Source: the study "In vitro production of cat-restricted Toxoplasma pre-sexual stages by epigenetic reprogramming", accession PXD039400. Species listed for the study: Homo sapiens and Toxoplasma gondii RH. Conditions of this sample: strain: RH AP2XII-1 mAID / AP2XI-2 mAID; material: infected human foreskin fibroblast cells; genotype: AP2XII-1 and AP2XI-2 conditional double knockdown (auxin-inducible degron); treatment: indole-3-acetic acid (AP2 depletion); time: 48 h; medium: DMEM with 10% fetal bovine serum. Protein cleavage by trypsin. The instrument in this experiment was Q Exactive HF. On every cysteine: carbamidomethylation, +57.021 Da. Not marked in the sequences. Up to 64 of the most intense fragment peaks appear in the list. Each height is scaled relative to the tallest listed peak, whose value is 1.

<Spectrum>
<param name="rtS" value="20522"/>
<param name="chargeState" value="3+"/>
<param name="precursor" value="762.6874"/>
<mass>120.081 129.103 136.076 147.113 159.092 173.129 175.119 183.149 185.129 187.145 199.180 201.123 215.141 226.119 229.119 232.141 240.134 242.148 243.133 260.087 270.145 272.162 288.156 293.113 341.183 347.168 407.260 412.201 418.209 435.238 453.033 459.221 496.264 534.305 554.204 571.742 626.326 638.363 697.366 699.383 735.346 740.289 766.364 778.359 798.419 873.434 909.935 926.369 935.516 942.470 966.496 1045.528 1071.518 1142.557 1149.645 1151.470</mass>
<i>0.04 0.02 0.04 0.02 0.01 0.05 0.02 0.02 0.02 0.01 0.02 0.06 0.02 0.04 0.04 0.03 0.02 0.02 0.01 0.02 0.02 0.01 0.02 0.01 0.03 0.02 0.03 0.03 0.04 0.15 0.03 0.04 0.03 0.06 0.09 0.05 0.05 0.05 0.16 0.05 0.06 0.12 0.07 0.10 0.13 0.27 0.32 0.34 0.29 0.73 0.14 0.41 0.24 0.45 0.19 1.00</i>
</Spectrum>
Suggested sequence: SGDIIEYMLIPQWWCSCK
Reliability: 90%
Modifications: only the fixed ones; Intensity explained: 32%; Bonds covered: 8 of 17; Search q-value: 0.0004; Order not fixed by the main ion series: S1-G2, I4-Y7, M8-I10, P11-Q12, C15-C17
Annotated peaks:
y1+: 147.11
y4+: 554.20
y5+: 740.29
y6+: 926.37
y8+: 1151.47
y16++: 1071.52
b3+: 260.09
b7+: 778.36
y1-H2O+: 129.10
int PQW: 412.20
immonium Y: 136.08
immonium W: 159.09